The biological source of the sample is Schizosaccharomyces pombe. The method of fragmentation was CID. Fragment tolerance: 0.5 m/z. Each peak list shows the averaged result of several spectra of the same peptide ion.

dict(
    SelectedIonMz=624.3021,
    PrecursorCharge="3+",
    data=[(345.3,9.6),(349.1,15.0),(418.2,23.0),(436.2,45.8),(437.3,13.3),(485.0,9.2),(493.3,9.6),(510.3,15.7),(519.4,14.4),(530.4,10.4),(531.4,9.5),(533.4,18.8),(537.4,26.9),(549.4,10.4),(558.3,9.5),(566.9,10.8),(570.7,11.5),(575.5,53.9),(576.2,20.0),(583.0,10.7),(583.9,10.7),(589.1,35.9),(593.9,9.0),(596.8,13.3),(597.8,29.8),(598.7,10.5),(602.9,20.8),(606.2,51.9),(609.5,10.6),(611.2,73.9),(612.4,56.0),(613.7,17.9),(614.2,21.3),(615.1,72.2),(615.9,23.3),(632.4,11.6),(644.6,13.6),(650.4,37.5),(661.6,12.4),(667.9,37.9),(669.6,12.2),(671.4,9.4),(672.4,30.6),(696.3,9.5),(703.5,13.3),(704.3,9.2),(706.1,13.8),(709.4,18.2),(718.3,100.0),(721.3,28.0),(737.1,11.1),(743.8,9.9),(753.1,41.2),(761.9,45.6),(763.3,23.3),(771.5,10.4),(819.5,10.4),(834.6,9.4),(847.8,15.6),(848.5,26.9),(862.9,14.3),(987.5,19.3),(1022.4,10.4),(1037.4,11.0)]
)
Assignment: KDEDDYVTALAITSDSK
Confidence: secure, 99%
Chemical formula: C79H127N19O33
Theoretical neutral mass: 1869.8844 Da
Matched intensity: 39%
Bond coverage: 7 of 16
Peak annotations: {"349.1": "y3", "418.2": "y4-H2O or y8^2", "436.2": "y4", "437.3": "y4 iso1", "519.4": "b9^2", "537.4": "y5", "611.2": "b11^2", "650.4": "y6", "667.9": "b12^2", "718.3": "b13^2", "721.3": "y7", "753.1": "b14-H2O^2", "761.9": "b14^2", "819.5": "b15^2", "834.6": "y8", "862.9": "b16^2 or y16-H2O^2", "1037.4": "b9"}